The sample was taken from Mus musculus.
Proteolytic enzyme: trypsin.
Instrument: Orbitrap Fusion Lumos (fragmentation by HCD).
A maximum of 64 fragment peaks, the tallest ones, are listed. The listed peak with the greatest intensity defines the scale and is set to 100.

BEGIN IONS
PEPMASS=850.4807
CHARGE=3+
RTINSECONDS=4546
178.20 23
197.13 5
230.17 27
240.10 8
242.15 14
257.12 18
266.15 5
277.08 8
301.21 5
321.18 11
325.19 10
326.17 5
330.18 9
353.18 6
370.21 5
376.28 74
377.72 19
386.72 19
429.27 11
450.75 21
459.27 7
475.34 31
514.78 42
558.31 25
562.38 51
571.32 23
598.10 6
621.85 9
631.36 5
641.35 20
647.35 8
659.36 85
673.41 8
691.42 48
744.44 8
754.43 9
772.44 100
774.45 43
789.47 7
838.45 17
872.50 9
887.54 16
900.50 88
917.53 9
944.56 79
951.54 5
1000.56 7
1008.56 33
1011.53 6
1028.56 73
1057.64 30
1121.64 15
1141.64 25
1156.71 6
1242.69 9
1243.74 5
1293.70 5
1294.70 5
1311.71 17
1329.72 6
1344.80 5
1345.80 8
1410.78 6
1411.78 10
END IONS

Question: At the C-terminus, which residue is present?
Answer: K, lysine.

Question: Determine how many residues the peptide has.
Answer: Its length is 19 residues.

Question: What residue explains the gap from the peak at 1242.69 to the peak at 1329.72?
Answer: The residue matching the gap of 87.03 is serine (S), residue mass 87.03.

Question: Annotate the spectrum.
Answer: {"376.28": "y1 +K(tmt)", "475.34": "y2 +V", "562.38": "y3 +S", "691.42": "y4 +E", "838.45": "y5 +M(ox)", "951.54": "y6 +L", "1008.56": "y7 +G", "1121.64": "y8 +L", "301.21": "b1 +(tmt)-A", "429.27": "b2 +Q", "558.31": "b3 +E", "659.36": "b4 +T", "772.44": "b5 +L", "900.50": "b6 +Q", "1028.56": "b7 +Q", "1141.64": "b8 +L", "1242.69": "b9 +T", "1329.72": "b10 +S", "673.41": "y4-H2O", "774.45": "y5-CH4SO", "887.54": "y6-CH4SO", "944.56": "y7-CH4SO", "1057.64": "y8-CH4SO", "1156.71": "y9-CH4SO", "1243.74": "y10-CH4SO", "1344.80": "y11-CH4SO", "641.35": "b4-H2O", "754.43": "b5-H2O", "1011.53": "b7-NH3", "1311.71": "b10-H2O", "1410.78": "b11-H2O", "631.36": "a4", "744.44": "a5", "872.50": "a6", "1000.56": "a7", "242.15": "int(LQ)", "257.12": "int(QQ)", "277.08": "int(M(ox)E)", "370.21": "int(LQQ)", "230.17": "tag ion"}

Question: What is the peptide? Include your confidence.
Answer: (tmt)-AQETLQQLTSVLGLM(ox)ESVK(tmt), 99%

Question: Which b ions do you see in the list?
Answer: b1, b2, b3, b4, b5, b6, b7, b8, b9 and b10.

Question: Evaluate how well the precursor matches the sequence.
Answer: The computed m/z is 850.4802; the error is therefore +0.6 ppm.

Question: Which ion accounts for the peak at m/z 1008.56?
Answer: Ion y7 is the peak at m/z 1008.56: the last 7 residues (GLMESVK), charge 1+.

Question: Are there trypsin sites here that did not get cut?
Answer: Zero missed sites.